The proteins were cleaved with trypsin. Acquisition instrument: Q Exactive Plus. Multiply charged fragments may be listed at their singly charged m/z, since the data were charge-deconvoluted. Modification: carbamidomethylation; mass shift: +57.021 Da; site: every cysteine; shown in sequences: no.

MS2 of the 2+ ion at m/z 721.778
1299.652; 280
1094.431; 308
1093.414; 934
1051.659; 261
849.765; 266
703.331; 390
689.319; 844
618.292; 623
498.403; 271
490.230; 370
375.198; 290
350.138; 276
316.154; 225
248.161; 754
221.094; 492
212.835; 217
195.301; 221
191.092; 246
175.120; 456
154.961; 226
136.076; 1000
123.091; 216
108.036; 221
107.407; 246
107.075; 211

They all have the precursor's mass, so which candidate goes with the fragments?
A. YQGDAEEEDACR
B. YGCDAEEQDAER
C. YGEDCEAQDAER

Best fit: C
Matching the b and y ions to the spectrum gives 1 for A, 5 for B and 8 for C.

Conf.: 99%
Identified fragments: 136.076 imm(Y); 175.120 y1; 221.094 b2; 350.138 b3; 375.198 y3; 490.230 y4; 618.292 y5; 689.319 y6; 1093.414 y9